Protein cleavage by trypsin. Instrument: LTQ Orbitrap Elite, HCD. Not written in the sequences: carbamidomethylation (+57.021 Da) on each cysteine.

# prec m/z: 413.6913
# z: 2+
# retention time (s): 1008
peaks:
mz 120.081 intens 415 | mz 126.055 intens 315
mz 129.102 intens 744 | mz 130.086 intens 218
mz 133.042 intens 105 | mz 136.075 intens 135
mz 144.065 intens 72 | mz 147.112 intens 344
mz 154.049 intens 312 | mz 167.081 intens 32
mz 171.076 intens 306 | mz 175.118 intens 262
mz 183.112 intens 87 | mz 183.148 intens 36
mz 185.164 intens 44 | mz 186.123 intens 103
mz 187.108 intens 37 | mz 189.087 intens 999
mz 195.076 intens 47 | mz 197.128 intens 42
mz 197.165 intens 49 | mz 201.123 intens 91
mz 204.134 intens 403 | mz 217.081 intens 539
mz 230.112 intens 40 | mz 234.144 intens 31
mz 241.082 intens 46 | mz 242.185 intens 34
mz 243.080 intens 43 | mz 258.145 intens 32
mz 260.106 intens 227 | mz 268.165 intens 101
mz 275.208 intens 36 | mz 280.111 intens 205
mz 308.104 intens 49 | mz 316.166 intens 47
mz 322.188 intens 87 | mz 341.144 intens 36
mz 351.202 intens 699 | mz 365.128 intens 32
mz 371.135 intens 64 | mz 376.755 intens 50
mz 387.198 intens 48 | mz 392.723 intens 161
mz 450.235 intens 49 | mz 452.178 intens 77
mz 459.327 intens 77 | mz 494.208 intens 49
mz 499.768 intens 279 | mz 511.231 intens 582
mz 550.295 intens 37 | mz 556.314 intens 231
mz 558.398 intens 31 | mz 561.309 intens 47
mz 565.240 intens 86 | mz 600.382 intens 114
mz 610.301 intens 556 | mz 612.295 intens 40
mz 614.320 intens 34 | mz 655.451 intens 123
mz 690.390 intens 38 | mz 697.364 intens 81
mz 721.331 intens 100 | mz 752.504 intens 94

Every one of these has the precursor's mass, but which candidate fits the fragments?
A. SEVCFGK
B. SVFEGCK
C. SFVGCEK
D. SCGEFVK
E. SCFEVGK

A, that is, SEVCFGK. Counting the matched b and y ions gives 6 for A, 2 for B, 1 for C, 1 for D and 2 for E.

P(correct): 99%
Ion assignments: 120.081 (imm F) | 129.102 (y1-18) | 130.086 (y1-17) | 133.042 (imm C(cam)) | 147.112 (y1) | 186.123 (y2-18) | 187.108 (y2-17) | 189.087 (a2) | 204.134 (y2) | 217.081 (b2) | 260.106 (internal VC) | 280.111 (internal CF-28) | 308.104 (internal CF) | 351.202 (y3) | 365.128 (internal CFG) | 494.208 (y4-17) | 511.231 (y4) | 610.301 (y5) | 721.331 (y6-18)